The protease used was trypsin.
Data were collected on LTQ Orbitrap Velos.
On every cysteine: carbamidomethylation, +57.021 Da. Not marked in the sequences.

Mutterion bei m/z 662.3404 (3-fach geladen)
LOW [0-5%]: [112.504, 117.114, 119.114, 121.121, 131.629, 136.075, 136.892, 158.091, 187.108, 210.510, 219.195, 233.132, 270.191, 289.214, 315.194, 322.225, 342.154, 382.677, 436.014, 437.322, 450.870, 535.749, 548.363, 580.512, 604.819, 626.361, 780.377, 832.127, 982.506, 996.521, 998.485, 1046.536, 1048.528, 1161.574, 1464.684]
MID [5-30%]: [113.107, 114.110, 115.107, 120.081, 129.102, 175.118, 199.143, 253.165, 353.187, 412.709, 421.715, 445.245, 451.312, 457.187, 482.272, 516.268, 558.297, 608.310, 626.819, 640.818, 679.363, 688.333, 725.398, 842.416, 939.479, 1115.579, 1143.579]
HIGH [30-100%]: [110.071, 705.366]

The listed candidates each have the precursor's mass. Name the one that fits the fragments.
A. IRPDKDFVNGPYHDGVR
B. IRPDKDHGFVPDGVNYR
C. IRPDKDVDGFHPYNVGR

Selected: C, IRPDKDVDGFHPYNVGR. Count of matched b and y ions: 5 for A, 6 for B and 16 for C.

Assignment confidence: secure, 99%
Peak identities: 175.118 y1 | 445.245 y4 | 608.310 y5 | 705.366 y6 | 353.187 y6^2 | 842.416 y7 | 421.715 y7^2 | 1046.536 y9 | 688.333 y12^2 | 270.191 b2 | 482.272 b4 | 725.398 b6 | 939.479 b8 | 996.521 b9 | 1143.579 b10 | 640.818 b11^2 | 158.091 y1-NH3 | 253.165 b2-NH3 | 1115.579 a10 | 342.154 int. GFH | 110.071 imm. H | 120.081 imm. F | 136.075 imm. Y